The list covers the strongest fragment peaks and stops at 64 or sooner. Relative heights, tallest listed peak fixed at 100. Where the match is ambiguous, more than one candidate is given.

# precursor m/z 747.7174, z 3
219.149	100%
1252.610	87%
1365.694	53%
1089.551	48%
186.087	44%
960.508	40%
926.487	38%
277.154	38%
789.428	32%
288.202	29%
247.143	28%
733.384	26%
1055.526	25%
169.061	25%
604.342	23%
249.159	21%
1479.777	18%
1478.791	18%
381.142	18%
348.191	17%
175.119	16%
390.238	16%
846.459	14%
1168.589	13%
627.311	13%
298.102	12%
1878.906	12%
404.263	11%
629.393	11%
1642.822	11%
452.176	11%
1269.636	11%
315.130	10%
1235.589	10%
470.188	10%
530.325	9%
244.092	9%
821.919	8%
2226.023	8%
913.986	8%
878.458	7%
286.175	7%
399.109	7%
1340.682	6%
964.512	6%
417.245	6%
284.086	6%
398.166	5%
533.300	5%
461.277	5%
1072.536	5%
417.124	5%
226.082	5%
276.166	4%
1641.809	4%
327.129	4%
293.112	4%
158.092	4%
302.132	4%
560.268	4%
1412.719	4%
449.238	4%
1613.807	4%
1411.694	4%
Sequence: ANETALYLLYENLEAEKTR (very strong)
PTMs: none
Calculated monoisotopic mass: 2240.1325 Da
Precursor mass error: -0.9 ppm
Share of listed intensity explained: 56%
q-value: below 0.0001
Source protein: K Homology domain-containing protein (SMACR_00067, A0A8S8ZHL5)
Protein positions: 344-362
Measured neutral mass: 2240.130 Da
What each peak is: 158.092 a_2; 169.061 b_2-NH3; 175.119 y_1; 186.087 b_2; 226.082 internal-NE-H2O; 244.092 internal-NE; 249.159 internal-LY-CO; 276.166 y_2; 277.154 internal-LY; 286.175 internal-TAL; 293.112 internal-YE; 298.102 b_3-NH3; 302.132 internal-ETA; 315.130 b_3; 348.191 internal-ALY; 390.238 internal-LYL; 398.166 b_4-H2O; 404.263 y_3; 449.238 internal-TALY; 461.277 internal-ALYL; 470.188 b_5-NH3; 533.300 y_4; 604.342 y_5; 733.384 y_6; 846.459 y_7; 960.508 y_8; 1072.536 y_9-NH3; 1089.551 y_9; 1235.589 y_10-NH3; 1252.610 y_10; 1365.694 y_11; 1478.791 y_12

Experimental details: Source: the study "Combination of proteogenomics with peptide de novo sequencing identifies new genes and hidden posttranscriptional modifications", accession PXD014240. The analysed material came from Sordaria macrospora. The sample: strain: R19027 (wild type); genotype: wild type; genome: PRJNA391581; material: mycelium; time: 7 days; medium: BMM liquid medium; method: trypsin digestion, pH 8. The digest was prepared with trypsin.